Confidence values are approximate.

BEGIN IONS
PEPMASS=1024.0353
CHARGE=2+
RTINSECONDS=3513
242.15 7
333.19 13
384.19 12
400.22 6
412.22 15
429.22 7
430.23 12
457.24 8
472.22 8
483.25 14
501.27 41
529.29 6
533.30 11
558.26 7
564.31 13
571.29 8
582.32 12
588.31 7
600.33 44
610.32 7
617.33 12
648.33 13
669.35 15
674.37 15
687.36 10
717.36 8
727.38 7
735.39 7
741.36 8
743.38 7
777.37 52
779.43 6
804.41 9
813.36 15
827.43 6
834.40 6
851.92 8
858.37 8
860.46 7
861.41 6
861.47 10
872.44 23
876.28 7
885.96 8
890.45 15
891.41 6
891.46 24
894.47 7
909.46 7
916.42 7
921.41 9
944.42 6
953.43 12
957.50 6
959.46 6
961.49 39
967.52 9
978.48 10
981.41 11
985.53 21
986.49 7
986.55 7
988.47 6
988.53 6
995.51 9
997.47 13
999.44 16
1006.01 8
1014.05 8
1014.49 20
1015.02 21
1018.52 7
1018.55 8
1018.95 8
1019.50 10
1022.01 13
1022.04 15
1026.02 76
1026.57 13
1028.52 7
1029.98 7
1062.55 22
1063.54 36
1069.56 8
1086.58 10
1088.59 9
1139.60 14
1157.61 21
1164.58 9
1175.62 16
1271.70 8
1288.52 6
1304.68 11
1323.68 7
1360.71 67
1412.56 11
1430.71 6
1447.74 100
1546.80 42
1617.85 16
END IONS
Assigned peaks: 333.19 y3 +SAR, 533.30 y5 +SL, 648.33 y6 +D, 777.37 y7 +E, 890.45 y8 +I, 961.49 y9 +A, 1062.55 y10 +T, 1175.62 y11 +I, 588.31 y11 2+, 1360.71 y13 +GQ, 1447.74 y14 +S, 1546.80 y15 +V, 1617.85 y16 +A, 242.15 b3 +VAA, 430.23 b5 +TS, 501.27 b6 +A, 600.33 b7 +V, 687.36 b8 +S, 872.44 b10 +GQ, 985.53 b11 +I, 1086.58 b12 +T, 1157.61 b13 +A, 1430.71 y14-NH3, 894.47 y18-H2O 2+, 412.22 b5-H2O, 483.25 b6-H2O, 582.32 b7-H2O, 669.35 b8-H2O, 967.52 b11-H2O, 1069.56 b12-NH3, 1139.60 b13-H2O, 1015.02 precursor-H2O 2+, 400.22 GQIT internal
Match: VAATSAVSGQITAIEDSLSAR
Match confidence: 0.99
Alternatives: -
Theoretical neutral mass: 2046.0593 Da; Share of listed intensity explained: 51%; Bond coverage: 13 of 20; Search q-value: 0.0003; Measured neutral mass: 2046.056 Da; Order taken from the database: V1-A3, T4-S5, G9-Q10, S17-L18, S19-R21

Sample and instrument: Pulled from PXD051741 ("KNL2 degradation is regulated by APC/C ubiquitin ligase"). The sample originates from Arabidopsis thaliana. GS-tagged KNL2 was affinity-purified on IgG magnetic beads from PSB-D cell extracts, separated by SDS-PAGE, and the gel lanes were sliced and digested in-gel with trypsin. Peptides were run on a C18 nanoLC coupled to a maXis plus UHR-QTOF with DDA and CID. Recorded for this sample: extract: IgG bead affinity purification, in-gel tryptic digest. Digestion: trypsin. The mass spectrometer was maXis.